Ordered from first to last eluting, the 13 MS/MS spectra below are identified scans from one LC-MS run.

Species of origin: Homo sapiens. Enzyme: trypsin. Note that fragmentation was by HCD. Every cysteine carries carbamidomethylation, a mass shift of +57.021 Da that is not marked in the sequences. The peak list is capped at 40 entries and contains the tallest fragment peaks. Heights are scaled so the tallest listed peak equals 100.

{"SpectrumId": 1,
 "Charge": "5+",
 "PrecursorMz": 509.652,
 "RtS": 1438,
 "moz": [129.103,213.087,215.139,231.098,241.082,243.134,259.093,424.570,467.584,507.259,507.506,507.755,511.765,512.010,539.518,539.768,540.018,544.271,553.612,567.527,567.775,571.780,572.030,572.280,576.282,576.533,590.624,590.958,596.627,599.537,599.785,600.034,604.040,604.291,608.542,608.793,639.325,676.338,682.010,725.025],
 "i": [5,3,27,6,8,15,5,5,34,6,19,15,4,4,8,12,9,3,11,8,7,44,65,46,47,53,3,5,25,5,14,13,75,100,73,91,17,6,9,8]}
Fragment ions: y10+++ at 424.570 | y11+++ at 467.584 | y13+++ at 553.612 | y14+++ at 596.627 | y15+++ at 639.325 | y16+++ at 682.010 | y17+++ at 725.025 | b2 at 243.134 | a2 at 215.139
Proposed peptide: LEEEQKEEEERKAREEQAQR
Estimated probability: 90%
Matched intensity: 17%

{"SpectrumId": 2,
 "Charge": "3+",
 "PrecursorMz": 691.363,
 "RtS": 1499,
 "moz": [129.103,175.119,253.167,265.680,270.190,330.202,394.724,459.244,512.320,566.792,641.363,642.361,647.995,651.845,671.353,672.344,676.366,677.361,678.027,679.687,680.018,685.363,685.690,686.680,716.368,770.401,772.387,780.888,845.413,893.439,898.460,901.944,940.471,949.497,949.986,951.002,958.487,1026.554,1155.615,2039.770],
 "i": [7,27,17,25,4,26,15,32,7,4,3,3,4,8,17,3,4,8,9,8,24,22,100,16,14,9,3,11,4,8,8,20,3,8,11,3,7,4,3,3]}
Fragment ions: y1 at 175.119 | y4++ at 265.680 | y5++ at 330.202 | y6++ at 394.724 | y7++ at 459.244 | y10++ at 651.845 | y11++ at 716.368 | y12++ at 780.888 | y13++ at 845.413 | y14++ at 901.944 | b2 at 270.190 | b4 at 512.320 | b5 at 641.363 | b6 at 770.401 | b7 at 898.460 | b8 at 1026.554 | b9 at 1155.615 | b15++ at 949.497 | y5-NH3 at 642.361 | y14-NH3++ at 893.439 | b2-NH3 at 253.167 | b15-H2O++ at 940.471 | precursor-H2O+++ at 685.363 | precursor-NH3+++ at 685.690
Proposed peptide: LRLEEEQKEEEERKAR
Estimated probability: 99%
Matched intensity: 74%

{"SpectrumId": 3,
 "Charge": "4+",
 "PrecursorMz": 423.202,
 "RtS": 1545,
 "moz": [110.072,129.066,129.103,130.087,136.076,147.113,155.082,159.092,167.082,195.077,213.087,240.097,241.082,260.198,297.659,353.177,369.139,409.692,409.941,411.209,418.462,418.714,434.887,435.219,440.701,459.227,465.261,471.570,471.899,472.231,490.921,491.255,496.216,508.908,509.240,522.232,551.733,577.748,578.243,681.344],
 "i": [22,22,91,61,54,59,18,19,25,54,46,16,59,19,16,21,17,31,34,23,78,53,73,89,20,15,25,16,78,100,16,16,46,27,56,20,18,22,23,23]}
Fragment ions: y1 at 147.113 | y2 at 260.198 | y5 at 681.344 | y9+++ at 411.209 | y10+++ at 434.887 | y1-H2O at 129.103 | y1-NH3 at 130.087 | b2-H2O at 241.082 | b3-H2O at 369.139 | b8-NH3++ at 496.216 | imm(H) at 110.072 | imm(Y) at 136.076 | y10+++ isotope at 435.219
Proposed peptide: EEQAQREHEEYLK picked at isotope +1
Estimated probability: 85%
Matched intensity: 42%

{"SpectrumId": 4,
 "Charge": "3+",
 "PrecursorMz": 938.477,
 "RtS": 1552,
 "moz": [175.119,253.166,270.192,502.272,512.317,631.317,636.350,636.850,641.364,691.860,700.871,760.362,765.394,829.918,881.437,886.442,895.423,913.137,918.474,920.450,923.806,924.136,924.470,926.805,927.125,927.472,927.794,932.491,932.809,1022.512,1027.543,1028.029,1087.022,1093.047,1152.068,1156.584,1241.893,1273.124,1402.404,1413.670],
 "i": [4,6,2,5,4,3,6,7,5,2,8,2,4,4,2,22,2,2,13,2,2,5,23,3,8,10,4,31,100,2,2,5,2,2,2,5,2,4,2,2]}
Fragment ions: y1 at 175.119 | y4 at 502.272 | y5 at 631.317 | y6 at 760.362 | y10++ at 636.350 | y11++ at 700.871 | y12++ at 765.394 | y13++ at 829.918 | y16++ at 1022.512 | y17++ at 1087.022 | b2 at 270.192 | b4 at 512.317 | b5 at 641.364 | b11 at 1413.670 | b16++ at 1027.543 | b18++ at 1156.584 | y11-H2O++ at 691.860 | b2-NH3 at 253.166 | b7-NH3 at 881.437 | precursor-H2O+++ at 932.491 | precursor-NH3+++ at 932.809 | y10++ isotope at 636.850
Proposed peptide: LRLEEEQKEEEERKAREEQAQR
Estimated probability: 99%
Matched intensity: 65%

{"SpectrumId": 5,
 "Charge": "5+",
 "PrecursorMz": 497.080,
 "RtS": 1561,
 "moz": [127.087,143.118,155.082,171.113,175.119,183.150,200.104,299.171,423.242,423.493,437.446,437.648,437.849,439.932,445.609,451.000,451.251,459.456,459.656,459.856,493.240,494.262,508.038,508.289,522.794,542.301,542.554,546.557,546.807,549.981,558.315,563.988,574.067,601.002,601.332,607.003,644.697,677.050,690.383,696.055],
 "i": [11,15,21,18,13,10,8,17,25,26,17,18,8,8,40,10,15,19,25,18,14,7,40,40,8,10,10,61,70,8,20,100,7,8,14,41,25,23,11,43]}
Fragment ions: y1 at 175.119 | y11+++ at 445.609 | y14+++ at 563.988 | y15+++ at 607.003 | y16+++ at 644.697 | y17+++ at 677.050 | y18+++ at 696.055 | y19^5 at 437.446 | b2 at 171.113 | b3 at 299.171 | a2 at 143.118 | PGPLE internal at 494.262 | y19^5 isotope at 437.648 | y19^5 2nd isotope at 437.849
Proposed peptide: VAQPGPLEPEEPRAGGRPRRRR
Estimated probability: 90%
Matched intensity: 43%

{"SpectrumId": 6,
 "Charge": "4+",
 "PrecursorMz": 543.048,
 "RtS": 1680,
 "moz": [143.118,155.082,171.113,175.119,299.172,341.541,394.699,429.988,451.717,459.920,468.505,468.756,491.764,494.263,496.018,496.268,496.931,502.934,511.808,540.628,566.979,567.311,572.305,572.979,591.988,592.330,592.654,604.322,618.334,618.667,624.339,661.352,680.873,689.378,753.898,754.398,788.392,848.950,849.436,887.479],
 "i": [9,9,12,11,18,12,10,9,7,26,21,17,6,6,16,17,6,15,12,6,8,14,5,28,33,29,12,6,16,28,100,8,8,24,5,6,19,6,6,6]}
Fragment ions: y1 at 175.119 | y9++ at 511.808 | y9+++ at 341.541 | y12++ at 689.378 | y12+++ at 459.920 | y13++ at 753.898 | y13+++ at 502.934 | y14+++ at 540.628 | y15+++ at 572.979 | y16++ at 887.479 | y16+++ at 591.988 | y17+++ at 624.339 | y17++++ at 468.505 | b2 at 171.113 | b3 at 299.172 | a2 at 143.118 | PG internal at 155.082 | PGPLE internal at 494.263 | y17++++ isotope at 468.756 | y13++ isotope at 754.398
Proposed peptide: VAQPGPLEPEEPRAGGRPRR
Estimated probability: 90%
Matched intensity: 61%

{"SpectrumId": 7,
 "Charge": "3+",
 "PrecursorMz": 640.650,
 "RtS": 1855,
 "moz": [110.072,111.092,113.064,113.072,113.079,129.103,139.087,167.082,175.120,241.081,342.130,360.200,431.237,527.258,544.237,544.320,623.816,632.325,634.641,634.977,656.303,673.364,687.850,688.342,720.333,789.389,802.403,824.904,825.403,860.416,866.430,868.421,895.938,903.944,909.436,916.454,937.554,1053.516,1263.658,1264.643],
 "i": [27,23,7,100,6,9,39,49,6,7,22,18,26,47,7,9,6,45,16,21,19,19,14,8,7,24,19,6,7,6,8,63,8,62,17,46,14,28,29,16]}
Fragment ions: y1 at 175.120 | y4 at 360.200 | y5 at 431.237 | y6 at 544.320 | y7 at 673.364 | y8 at 802.403 | y9 at 916.454 | y10 at 1053.516 | y10++ at 527.258 | y12 at 1263.658 | y12++ at 632.325 | y15++ at 789.389 | y16++ at 824.904 | y17++ at 868.421 | y18++ at 903.944 | y12-NH3++ at 623.816 | y13-H2O++ at 687.850 | y13-NH3++ at 688.342 | b2-H2O at 167.082 | precursor-H2O+++ at 634.641 | precursor-NH3+++ at 634.977 | PLHNEE internal at 720.333 | imm(H) at 110.072 | y16++ isotope at 825.403
Proposed peptide: (+42.01)-AASAGQEPLHNEELAGAGR
Estimated probability: 90%
Matched intensity: 66%

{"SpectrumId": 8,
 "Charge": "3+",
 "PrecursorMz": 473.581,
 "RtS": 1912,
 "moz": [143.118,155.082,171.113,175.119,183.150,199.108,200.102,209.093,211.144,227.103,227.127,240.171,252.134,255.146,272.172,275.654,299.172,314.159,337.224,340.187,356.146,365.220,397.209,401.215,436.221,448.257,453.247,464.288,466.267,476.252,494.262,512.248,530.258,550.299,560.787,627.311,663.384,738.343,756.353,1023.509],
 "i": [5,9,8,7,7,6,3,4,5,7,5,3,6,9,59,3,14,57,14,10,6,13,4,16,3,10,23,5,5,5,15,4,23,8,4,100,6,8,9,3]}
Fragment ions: y1 at 175.119 | y2 at 272.172 | y3 at 401.215 | y4 at 530.258 | y5 at 627.311 | y5++ at 314.159 | y6 at 756.353 | y9 at 1023.509 | y10++ at 560.787 | b2 at 171.113 | b3 at 299.172 | b5 at 453.247 | b6 at 550.299 | b7 at 663.384 | y2-NH3 at 255.146 | y4-H2O at 512.248 | y6-H2O at 738.343 | b5-NH3 at 436.221 | a2 at 143.118 | PG internal at 155.082 | PL-CO internal at 183.150 | EP-CO internal at 199.108 | AQ internal at 200.102 | EP-H2O internal at 209.093 | PL internal at 211.144 | EP internal at 227.103 | PGP internal at 252.134 | PLE internal at 340.187 | EPE internal at 356.146 | PGPL internal at 365.220 | GPLE internal at 397.209 | PGPLE internal at 494.262
Proposed peptide: VAQPGPLEPEEPR
Estimated probability: 99%
Matched intensity: 90%

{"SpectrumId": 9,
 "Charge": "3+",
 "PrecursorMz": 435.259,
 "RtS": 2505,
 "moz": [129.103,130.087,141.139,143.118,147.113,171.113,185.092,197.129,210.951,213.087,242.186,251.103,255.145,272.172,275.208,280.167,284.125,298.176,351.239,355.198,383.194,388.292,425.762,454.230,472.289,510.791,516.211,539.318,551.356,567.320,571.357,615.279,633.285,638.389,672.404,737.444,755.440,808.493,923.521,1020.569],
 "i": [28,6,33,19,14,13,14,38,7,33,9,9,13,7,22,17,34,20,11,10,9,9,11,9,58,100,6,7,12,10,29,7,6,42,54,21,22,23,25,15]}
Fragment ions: y1 at 147.113 | y2 at 275.208 | y3 at 388.292 | y4 at 551.356 | y5 at 638.389 | y7 at 808.493 | y8 at 923.521 | y9 at 1020.569 | y9++ at 510.791 | b2 at 171.113 | b6 at 567.320 | y1-H2O at 129.103 | y1-NH3 at 130.087 | a2 at 143.118 | a6 at 539.318 | PDA internal at 284.125 | GIPD internal at 383.194 | PDAVSY internal at 633.285
Proposed peptide: LGIPDAVSYIKK
Estimated probability: 99%
Matched intensity: 47%

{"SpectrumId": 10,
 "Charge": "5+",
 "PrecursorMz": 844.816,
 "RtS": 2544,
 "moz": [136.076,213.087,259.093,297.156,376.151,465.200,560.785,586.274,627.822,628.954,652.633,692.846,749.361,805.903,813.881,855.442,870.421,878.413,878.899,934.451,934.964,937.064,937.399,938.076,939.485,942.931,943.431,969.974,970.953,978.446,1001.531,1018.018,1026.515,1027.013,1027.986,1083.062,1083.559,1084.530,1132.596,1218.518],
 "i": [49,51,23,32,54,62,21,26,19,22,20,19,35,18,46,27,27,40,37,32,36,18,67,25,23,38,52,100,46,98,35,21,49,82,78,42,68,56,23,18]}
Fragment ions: y9 at 939.485 | y15++ at 805.903 | y16++ at 870.421 | y17++ at 934.451 | y18++ at 969.974 | y19++ at 1026.515 | y20++ at 1083.062 | y21++ at 1132.596 | b11++ at 627.822 | b13++ at 749.361 | b14++ at 813.881 | b15++ at 878.413 | b16++ at 942.931 | b16+++ at 628.954 | b17++ at 978.446 | b17+++ at 652.633 | b18++ at 1027.986 | b19++ at 1084.530 | y19-NH3++ at 1018.018 | EE internal at 259.093 | b16++ isotope at 943.431 | y19++ isotope at 1027.013 | y20++ isotope at 1083.559
Proposed peptide: RAQRVAWAEADENEEEAVILAQEEEGVEKPAETHLSGK picked at isotope +1
Estimated probability: 90%
Matched intensity: 62%

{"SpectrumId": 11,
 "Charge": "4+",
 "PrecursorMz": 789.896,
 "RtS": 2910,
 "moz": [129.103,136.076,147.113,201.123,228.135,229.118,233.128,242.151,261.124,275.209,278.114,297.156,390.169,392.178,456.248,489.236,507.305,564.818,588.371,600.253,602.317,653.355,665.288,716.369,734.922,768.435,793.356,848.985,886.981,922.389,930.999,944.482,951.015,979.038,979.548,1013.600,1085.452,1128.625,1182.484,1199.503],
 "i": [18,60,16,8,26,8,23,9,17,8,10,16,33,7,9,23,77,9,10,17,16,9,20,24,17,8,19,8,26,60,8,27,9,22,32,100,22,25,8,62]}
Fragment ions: y1 at 147.113 | y2 at 275.209 | y5 at 588.371 | y10 at 1013.600 | y10++ at 507.305 | y11 at 1128.625 | y11++ at 564.818 | y14++ at 734.922 | y16++ at 848.985 | y18++ at 979.038 | b5 at 665.288 | b6 at 793.356 | b7 at 922.389 | b8 at 1085.452 | b9 at 1199.503 | b9++ at 600.253 | y1-H2O at 129.103 | b9-NH3 at 1182.484 | TV internal at 201.123 | LN internal at 228.135 | EV internal at 229.118 | PY-CO internal at 233.128 | PY internal at 261.124 | YN internal at 278.114 | PYE internal at 390.169 | EVLN internal at 456.248 | PYEV internal at 489.236 | PYEVL internal at 602.317 | imm(Y) at 136.076 | y18++ isotope at 979.548
Proposed peptide: TDREYQEYNPYEVLNLDPGATVAEIKK picked at isotope +1
Estimated probability: 90%
Matched intensity: 85%

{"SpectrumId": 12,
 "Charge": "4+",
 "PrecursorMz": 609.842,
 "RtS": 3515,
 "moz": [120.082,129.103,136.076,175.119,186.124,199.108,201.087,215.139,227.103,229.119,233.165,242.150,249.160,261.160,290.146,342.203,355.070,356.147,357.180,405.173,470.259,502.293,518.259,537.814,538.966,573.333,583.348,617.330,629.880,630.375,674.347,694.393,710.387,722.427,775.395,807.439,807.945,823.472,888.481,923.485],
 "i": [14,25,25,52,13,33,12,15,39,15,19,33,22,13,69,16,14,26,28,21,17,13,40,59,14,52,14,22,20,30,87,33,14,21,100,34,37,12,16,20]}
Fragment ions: y1 at 175.119 | y8++ at 502.293 | y9++ at 537.814 | y10++ at 573.333 | y11++ at 629.880 | y12++ at 694.393 | y14++ at 807.439 | b2 at 186.124 | b6 at 722.427 | b7 at 823.472 | AAV internal at 242.150 | PEE internal at 356.147 | imm(F) at 120.082 | imm(Y) at 136.076 | y11++ isotope at 630.375 | y14++ isotope at 807.945
Proposed peptide: GKFIYITPEELAAVANFIRQR
Estimated probability: 90%
Matched intensity: 41%

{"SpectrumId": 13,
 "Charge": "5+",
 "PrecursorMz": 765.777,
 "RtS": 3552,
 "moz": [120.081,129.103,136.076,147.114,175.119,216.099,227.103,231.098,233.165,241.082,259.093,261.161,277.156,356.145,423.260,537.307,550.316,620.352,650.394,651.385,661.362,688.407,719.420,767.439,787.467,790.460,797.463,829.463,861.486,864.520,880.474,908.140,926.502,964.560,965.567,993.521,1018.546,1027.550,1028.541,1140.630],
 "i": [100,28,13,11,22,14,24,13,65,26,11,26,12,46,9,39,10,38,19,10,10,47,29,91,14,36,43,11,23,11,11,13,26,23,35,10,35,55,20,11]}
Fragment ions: y1 at 147.114 | y3 at 423.260 | y4 at 537.307 | y5 at 650.394 | y6 at 797.463 | y7 at 926.502 | y8 at 1027.550 | y9 at 1140.630 | b6 at 688.407 | b7 at 787.467 | y1-H2O at 129.103 | b9-NH3 at 1028.541 | imm(F) at 120.081 | imm(Y) at 136.076
Proposed peptide: LKEAFVVEEEGVGETMTEEQSQSFLTEFINYIK
Estimated probability: 90%
Matched intensity: 40%